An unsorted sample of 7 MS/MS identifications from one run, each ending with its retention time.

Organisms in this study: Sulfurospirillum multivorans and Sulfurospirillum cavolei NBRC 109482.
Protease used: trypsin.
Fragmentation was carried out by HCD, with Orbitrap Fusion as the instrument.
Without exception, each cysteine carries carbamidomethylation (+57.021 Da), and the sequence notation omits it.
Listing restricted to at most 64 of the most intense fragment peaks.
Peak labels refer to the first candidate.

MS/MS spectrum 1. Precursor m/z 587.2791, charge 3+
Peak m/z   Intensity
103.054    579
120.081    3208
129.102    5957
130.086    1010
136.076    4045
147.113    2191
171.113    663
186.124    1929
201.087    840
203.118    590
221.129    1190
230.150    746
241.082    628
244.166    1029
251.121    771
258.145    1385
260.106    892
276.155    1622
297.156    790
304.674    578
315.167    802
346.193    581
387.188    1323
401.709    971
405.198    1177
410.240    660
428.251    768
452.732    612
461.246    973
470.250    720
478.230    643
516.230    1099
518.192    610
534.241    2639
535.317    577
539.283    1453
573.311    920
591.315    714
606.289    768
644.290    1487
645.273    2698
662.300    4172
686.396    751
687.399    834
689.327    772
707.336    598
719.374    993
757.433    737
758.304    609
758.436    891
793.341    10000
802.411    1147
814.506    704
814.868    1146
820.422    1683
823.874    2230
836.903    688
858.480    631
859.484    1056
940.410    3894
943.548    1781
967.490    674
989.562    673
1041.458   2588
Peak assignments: 793.341: y6 | 129.102: y1-H2O | 662.300: y5 | 136.076: imm Y | 940.410: y7 | 120.081: imm F | 645.273: y5-NH3 | 534.241: y4 | 1041.458: y8 | 823.874: y13²⁺ | 147.113: y1 | 186.124: int. GK | 820.422: b7 | 276.155: y2 | 644.290: y5-H2O | 258.145: y2-H2O | 387.188: y3-H2O | 405.198: y3 | 802.411: b7-H2O | 814.868: y13-H2O²⁺ | 516.230: y4-H2O | 130.086: y1-NH3 | 719.374: b6 | 401.709: b7-H2O²⁺ | 260.106: int. MQ | 315.167: int. GKE | 297.156: int. GKE-H2O | 428.251: b4 | 591.315: b5 | 967.490: b8 | 171.113: b2 | 410.240: b4-H2O | 478.230: int. GKEY | 518.192: int. MQEE
Ranked matches:
* IGKEYQTFMQEEEK, confident
Probable second peptide in the scan: EALTAIVNNAR (2+, m/z 586.33): 201.087: b2 | 573.311: y5 | 686.396: y6 | 757.433: y7 | 858.480: y8
Elution time: 42.4 minutes

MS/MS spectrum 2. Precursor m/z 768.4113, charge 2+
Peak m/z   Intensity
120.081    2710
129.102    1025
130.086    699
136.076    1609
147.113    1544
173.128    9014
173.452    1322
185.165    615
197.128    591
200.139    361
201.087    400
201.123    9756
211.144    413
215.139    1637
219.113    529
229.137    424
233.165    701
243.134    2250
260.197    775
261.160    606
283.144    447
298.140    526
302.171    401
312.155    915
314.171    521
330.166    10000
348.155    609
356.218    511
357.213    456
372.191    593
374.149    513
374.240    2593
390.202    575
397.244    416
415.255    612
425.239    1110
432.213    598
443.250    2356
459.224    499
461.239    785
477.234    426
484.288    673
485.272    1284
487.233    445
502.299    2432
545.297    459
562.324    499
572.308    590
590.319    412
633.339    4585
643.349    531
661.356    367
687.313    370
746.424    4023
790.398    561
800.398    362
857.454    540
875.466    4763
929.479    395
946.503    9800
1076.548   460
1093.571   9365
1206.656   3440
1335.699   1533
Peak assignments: 330.166: b3 | 946.503: y8 | 201.123: b2 | 1093.571: y9 | 173.128: a2 | 875.466: y7 | 633.339: y5 | 746.424: y6 | 1206.656: y10 | 120.081: imm F | 374.240: y3 | 502.299: y4 | 443.250: b4 | 243.134: int. LE | 215.139: int. LE-CO | 147.113: y1 | 1335.699: y11 | 485.272: y4-NH3 | 425.239: b4-H2O | 129.102: y1-H2O | 312.155: b3-H2O | 461.239: int. ELFA | 260.197: y2 | 233.165: int. LF-CO | 130.086: y1-NH3 | 484.288: y4-H2O | 415.255: a4 | 348.155: int. FAE | 261.160: int. LF | 372.191: int. ELF-H2O | 572.308: b5-H2O | 390.202: int. ELF | 790.398: b7 | 857.454: y7-H2O | 643.349: b6-H2O | 219.113: int. FA | 314.171: int. AEL | 374.149: int. MQN | 356.218: int. LEL | 562.324: a5 | 1076.548: y9-NH3 | 357.213: y3-NH3 | 487.233: int. LMQN | 590.319: b5 | 302.171: a3 | 201.087: int. AE | 929.479: y8-NH3 | 661.356: b6
Ranked matches:
* SLELFAELMQNLK, confident
Elution time: 92.2 minutes

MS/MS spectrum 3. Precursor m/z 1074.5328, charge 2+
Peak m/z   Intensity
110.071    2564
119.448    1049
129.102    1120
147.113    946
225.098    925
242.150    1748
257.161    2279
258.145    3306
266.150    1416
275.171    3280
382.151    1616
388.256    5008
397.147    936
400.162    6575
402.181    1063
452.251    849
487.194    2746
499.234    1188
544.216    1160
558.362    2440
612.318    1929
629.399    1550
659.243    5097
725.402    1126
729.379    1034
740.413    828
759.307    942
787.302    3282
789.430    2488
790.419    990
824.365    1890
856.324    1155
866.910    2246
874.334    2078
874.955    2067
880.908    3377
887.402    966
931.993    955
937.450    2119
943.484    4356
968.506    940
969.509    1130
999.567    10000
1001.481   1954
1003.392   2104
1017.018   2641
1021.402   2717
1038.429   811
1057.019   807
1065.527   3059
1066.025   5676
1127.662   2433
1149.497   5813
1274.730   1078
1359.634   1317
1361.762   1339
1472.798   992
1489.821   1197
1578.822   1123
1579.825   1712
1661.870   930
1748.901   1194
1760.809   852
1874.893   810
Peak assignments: 999.567: y9 | 400.162: b3 | 1149.497: b10 | 1066.025: parent-NH3²⁺ | 659.243: b6 | 388.256: y3 | 943.484: y17²⁺ | 880.908: b16²⁺ | 258.145: y2-NH3 | 787.302: b7 | 275.171: y2 | 1065.527: parent-H2O²⁺ | 487.194: b4 | 1021.402: b9 | 1017.018: y18²⁺ | 110.071: imm H | 789.430: y7 | 558.362: y5 | 1127.662: y10 | 257.161: y2-H2O | 937.450: b17²⁺ | 1003.392: b9-H2O | 874.334: b8 | 874.955: y16²⁺ | 1001.481: b18²⁺ | 612.318: int. PICAGI | 824.365: b15²⁺ | 242.150: int. IQ | 382.151: b3-H2O | 629.399: y6 | 1361.762: y12 | 1359.634: b12 | 1489.821: y13 | 1748.901: y16 | 499.234: int. PICAG | 544.216: b5 | 856.324: b8-H2O | 129.102: y1-H2O | 1274.730: y11 | 402.181: int. ICAG | 1472.798: y13-NH3 | 147.113: y1 | 759.307: a7 | 397.147: int. HSGD | 1661.870: y15 | 225.098: int. HS | 1760.809: b16
Ranked matches:
* DFHSGDQSFKPICAGIIQK, confident
Elution time: 48.9 minutes

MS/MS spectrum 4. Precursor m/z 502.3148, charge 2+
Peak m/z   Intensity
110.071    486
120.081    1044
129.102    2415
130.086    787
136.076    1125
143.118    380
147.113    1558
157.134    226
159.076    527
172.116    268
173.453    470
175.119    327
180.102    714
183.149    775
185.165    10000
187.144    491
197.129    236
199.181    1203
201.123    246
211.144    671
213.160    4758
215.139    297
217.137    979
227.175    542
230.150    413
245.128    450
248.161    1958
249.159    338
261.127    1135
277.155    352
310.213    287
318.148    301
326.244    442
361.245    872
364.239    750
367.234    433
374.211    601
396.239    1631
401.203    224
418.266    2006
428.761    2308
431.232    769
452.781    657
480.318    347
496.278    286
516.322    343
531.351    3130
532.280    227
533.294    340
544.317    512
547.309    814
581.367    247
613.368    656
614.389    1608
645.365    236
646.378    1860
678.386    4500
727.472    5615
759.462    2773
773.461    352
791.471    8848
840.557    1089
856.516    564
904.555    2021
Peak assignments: 185.165: a2 | 791.471: y7 | 727.472: y7-CH4SO | 213.160: b2 | 678.386: y6 | 531.351: y5 | 129.102: y1-H2O | 904.555: y8 | 418.266: y4 | 248.161: y2 | 396.239: y7²⁺ | 614.389: y6-CH4SO | 147.113: y1 | 199.181: int. LL-CO | 261.127: int. LM[Oxidation] | 840.557: y8-CH4SO | 361.245: y3 | 130.086: y1-NH3 | 431.232: int. LM[Oxidation]LG | 364.239: y7-CH4SO²⁺ | 452.781: y8²⁺ | 374.211: int. LLM[Oxidation] | 227.175: int. LL | 187.144: int. LT-CO | 326.244: b3 | 230.150: y2-H2O | 773.461: y7-H2O | 318.148: int. M[Oxidation]LG | 215.139: int. LT | 201.123: y4-NH3²⁺ | 197.129: int. LT-H2O
Ranked matches:
* VLLM[Oxidation]LGLTK, confident
Elution time: 55.8 minutes

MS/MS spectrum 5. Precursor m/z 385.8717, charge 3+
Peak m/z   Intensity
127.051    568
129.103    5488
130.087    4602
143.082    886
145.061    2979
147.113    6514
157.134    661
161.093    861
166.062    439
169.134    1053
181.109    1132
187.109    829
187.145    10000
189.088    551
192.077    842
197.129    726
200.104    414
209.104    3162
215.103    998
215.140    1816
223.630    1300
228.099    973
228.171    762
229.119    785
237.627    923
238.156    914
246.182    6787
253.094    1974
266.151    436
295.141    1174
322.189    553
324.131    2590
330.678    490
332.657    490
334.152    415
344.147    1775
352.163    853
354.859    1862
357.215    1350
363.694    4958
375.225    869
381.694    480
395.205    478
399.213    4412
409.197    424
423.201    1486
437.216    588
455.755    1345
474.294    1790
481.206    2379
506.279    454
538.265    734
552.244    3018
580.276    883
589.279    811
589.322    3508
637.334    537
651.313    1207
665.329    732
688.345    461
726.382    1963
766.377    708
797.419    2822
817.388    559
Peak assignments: 187.145: int. TI-CO | 246.182: y2 | 147.113: y1 | 129.103: y1-H2O | 363.694: y6²⁺ | 130.087: y1-NH3 | 399.213: y7²⁺ | 589.322: y5 | 209.104: int. AH | 145.061: b2 | 797.419: y7 | 324.131: int. AHD | 481.206: int. HDVE | 253.094: int. HD | 726.382: y6 | 215.140: int. TI | 474.294: y4 | 344.147: int. DVE | 423.201: int. AHDV | 357.215: y3-H2O | 455.755: y8²⁺ | 181.109: int. AH-CO | 215.103: int. DV | 228.099: b3-H2O | 375.225: y3 | 161.093: int. ST-CO | 352.163: int. HDV | 187.109: int. DV-CO | 229.119: int. VE | 228.171: y2-H2O | 197.129: int. TI-H2O | 437.216: int. IAHD | 127.051: b2-H2O | 322.189: int. IAH | 189.088: int. ST | 332.657: b7-H2O²⁺ | 506.279: y9²⁺
Ranked matches:
* GSTIAHDVEVK, confident
Elution time: 22.1 minutes

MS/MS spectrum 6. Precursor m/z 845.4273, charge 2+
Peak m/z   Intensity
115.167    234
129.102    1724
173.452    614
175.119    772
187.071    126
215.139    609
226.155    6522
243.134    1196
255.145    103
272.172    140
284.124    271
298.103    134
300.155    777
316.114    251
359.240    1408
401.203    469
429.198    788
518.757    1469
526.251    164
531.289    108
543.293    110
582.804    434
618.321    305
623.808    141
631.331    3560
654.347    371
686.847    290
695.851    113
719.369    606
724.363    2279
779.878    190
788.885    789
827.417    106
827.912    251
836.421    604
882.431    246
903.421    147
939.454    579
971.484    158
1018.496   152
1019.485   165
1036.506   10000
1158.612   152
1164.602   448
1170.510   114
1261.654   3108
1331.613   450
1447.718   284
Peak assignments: 1036.506: y10 | 226.155: int. PK | 631.331: y12²⁺ | 1261.654: y12 | 724.363: y14²⁺ | 518.757: y10²⁺ | 359.240: y3 | 243.134: b2 | 788.885: y15²⁺ | 429.198: b4 | 300.155: b3 | 175.119: y1 | 215.139: a2 | 719.369: y7 | 836.421: parent-H2O²⁺ | 939.454: y9 | 401.203: a4 | 1331.613: b13 | 1164.602: y11 | 582.804: y11²⁺ | 654.347: b6 | 618.321: y6 | 686.847: y13-H2O²⁺ | 1447.718: y14 | 284.124: int. GEP | 316.114: int. EGE | 882.431: y8 | 779.878: y15-H2O²⁺ | 1019.485: y10-NH3 | 526.251: b5 | 971.484: b9 | 1018.496: y10-H2O | 298.103: int. EGE-H2O | 187.071: int. EG | 695.851: y13²⁺ | 543.293: int. PKPGY | 531.289: y5
Ranked matches:
* IEGEPKPGYTSGDALR, confident
Elution time: 31.1 minutes

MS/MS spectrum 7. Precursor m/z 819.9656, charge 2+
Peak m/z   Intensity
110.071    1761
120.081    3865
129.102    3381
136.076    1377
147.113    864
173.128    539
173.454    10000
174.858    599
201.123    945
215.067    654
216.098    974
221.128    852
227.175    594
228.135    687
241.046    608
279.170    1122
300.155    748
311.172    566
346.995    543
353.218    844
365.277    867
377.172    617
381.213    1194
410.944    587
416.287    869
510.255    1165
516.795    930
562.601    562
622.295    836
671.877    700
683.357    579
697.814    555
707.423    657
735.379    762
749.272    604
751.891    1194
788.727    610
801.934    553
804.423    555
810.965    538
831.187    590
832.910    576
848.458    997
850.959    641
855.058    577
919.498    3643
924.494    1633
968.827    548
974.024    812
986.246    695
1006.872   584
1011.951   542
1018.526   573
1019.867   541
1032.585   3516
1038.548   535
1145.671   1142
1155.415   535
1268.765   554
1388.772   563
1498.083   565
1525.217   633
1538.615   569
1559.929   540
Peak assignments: 120.081: imm F | 919.498: b9 | 1032.585: b10 | 110.071: imm H | 1145.671: b11 | 279.170: y2 | 848.458: b8 | 516.795: b10²⁺ | 622.295: b6 | 735.379: b7 | 671.877: b13-H2O²⁺ | 810.965: parent-H2O²⁺
Ranked matches:
* AGNIHELLALLNTFI, confident
Elution time: 129.3 minutes